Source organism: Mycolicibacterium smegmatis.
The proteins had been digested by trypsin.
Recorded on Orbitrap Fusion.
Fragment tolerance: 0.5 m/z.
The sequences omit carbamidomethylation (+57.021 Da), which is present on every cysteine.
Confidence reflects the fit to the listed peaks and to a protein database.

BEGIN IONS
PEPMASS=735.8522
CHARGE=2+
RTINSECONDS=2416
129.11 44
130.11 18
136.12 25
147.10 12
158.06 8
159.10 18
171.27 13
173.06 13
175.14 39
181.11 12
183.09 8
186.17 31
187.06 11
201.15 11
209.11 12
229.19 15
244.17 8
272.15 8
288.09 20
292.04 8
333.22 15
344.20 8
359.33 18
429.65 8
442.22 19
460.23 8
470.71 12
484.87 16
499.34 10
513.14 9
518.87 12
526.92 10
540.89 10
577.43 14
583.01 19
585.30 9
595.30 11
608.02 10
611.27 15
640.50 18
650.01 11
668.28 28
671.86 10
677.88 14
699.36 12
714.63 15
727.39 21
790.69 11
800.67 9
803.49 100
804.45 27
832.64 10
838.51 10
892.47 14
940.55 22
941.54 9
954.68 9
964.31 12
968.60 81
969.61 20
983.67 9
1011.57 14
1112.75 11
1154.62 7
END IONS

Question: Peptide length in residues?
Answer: The peptide is 14 residues long.

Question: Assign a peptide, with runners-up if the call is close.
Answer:
1. DGDATAHPEFAIAR (prob. 99%)

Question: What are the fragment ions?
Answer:
b2	173.06
y1	175.14
y2-NH3	229.19
b3	288.09
y3	359.33
b5-H2O	442.22
b5	460.23
b6-H2O	513.14
y5	577.43
y12 2+	650.01
b7	668.28
y7	803.49
y7 isotope	804.45
y8	940.55
y8 isotope	941.54
y9	1011.57
y10	1112.75

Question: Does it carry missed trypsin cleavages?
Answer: The peptide contains none.

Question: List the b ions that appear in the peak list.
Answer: b2, b3, b5 and b7.

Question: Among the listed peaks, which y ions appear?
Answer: y1, y3, y5, y7, y8, y9, y10 and y12.